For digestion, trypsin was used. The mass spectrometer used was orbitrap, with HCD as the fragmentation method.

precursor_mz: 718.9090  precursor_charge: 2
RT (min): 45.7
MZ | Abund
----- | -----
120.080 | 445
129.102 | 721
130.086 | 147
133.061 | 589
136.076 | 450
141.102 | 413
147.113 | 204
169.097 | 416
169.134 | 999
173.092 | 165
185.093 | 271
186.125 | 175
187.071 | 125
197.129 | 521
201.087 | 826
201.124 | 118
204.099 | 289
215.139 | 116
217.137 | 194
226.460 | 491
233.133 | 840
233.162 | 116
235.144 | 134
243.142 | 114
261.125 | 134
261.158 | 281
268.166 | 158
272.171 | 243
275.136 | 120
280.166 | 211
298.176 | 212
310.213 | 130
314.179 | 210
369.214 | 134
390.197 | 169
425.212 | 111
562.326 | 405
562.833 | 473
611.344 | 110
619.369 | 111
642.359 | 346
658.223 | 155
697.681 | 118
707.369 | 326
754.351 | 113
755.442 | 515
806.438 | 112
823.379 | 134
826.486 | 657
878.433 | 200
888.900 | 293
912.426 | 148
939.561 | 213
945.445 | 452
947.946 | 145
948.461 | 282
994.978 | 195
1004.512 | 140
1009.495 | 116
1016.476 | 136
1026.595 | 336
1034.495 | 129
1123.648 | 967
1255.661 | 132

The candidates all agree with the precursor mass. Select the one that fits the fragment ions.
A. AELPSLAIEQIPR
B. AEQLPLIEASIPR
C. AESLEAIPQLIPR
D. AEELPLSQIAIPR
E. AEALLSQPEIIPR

A; AELPSLAIEQIPR.

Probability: 0.99
Peaks accounted for: 272.171 -> y2 +PR; 642.359 -> y5 +EQI; 755.442 -> y6 +I; 826.486 -> y7 +A; 939.561 -> y8 +L; 1026.595 -> y9 +S; 1123.648 -> y10 +P; 562.326 -> y10++; 201.087 -> b2 +AE; 611.344 -> b6; 369.214 -> y6-H2O++; 173.092 -> a2; 280.166 -> internal LPS-H2O; 298.176 -> internal LPS; 562.833 -> y10++ isotope